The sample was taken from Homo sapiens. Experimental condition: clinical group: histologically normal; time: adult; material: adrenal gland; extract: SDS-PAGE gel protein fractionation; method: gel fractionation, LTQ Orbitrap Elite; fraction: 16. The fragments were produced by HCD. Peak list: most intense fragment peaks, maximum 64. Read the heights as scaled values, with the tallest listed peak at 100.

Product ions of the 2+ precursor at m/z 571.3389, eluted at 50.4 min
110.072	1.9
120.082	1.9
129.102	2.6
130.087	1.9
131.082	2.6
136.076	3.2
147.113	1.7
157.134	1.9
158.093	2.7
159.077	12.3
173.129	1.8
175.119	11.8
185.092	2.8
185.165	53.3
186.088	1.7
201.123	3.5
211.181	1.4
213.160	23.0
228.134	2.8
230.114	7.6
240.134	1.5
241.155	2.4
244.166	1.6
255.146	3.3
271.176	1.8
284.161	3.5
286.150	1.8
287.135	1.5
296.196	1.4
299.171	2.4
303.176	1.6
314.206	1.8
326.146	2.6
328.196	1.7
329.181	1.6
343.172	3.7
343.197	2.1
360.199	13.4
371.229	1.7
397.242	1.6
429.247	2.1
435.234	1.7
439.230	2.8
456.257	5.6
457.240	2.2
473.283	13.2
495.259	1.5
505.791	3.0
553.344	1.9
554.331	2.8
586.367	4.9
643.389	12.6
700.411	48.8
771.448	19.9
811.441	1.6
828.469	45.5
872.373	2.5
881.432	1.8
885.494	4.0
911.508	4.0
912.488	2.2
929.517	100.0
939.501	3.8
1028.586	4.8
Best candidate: LVTGAGGLLGQR
Match probability: 99%
Also possible: nothing close
PTMs: none; Formula: C49H88N16O15; Precursor error: +1.5 ppm; Backbone bonds with an ion: 11 of 11; Precursor neutral mass: 1140.663 Da; Residues whose order the peaks leave open: none
Fragment matches: 131.082 int TG-CO, 158.093 y1-NH3, 159.077 int TG, 173.129 int VT-CO, 175.119 y1, 185.165 a2, 186.088 int GQ, 201.123 int VT, 213.160 b2, 228.134 int GGL, 230.114 int TGA, 286.150 y2-NH3, 287.135 int TGAG, 296.196 b3-H2O, 299.171 int LGQ, 303.176 y2, 314.206 b3, 329.181 int VTGA, 343.172 y3-NH3, 360.199 y3, 371.229 b4, 456.257 y4-NH3, 473.283 y4, 505.791 y11-H2O^2+, 586.367 y5, 643.389 y6, 700.411 y7, 771.448 y8, 811.441 y9-NH3, 828.469 y9, 911.508 y10-H2O, 912.488 y10-NH3, 929.517 y10, 1028.586 y11